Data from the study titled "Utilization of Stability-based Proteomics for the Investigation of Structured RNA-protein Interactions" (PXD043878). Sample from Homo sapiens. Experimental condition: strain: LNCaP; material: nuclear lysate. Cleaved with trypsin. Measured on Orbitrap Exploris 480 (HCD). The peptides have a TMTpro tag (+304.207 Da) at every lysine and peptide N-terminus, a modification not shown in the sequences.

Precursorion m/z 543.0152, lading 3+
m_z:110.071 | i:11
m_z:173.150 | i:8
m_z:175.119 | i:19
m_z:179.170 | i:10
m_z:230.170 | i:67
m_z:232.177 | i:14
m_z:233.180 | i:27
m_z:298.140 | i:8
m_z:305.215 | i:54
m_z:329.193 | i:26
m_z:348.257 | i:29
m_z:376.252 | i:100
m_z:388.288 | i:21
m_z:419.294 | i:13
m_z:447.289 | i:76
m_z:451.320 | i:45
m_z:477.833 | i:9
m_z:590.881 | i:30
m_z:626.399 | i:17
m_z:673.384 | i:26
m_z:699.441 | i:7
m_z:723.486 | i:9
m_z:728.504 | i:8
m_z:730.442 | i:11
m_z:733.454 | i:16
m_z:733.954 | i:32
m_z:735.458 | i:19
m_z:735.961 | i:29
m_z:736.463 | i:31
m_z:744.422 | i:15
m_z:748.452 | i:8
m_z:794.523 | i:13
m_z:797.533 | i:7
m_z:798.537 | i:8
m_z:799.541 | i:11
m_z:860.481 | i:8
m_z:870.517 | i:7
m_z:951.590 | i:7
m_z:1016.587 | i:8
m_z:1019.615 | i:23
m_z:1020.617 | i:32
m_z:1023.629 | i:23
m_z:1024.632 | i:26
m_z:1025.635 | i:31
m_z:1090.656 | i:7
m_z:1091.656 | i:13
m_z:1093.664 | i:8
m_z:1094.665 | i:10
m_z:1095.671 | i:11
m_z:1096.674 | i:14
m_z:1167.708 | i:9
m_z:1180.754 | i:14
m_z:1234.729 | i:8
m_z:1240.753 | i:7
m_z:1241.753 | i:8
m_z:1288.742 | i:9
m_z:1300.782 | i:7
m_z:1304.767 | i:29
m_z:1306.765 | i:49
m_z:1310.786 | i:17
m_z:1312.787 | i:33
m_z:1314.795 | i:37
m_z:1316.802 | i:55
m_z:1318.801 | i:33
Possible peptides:
1) AAPEAKK	0.99
Modifications: only the fixed ones | Calculated mass: 1626.0286 Da | Precursor mass error: -3.0 ppm | Matched intensity: 33% | Bonds covered: 5 of 6 | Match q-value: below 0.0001 | Taxon: Homo sapiens | Order not fixed by the main ion series: P3-E4
Labelled peaks: 376.252 b1; 447.289 b2; 305.215 intact tag; 451.320 y1; 590.881 y5(2+); 348.257 a1; 673.384 b4; 626.399 y6(2+); 744.422 b5; 1180.754 y5; 419.294 a2; 730.442 internal PEAK; 477.833 y3(2+); 298.140 internal APE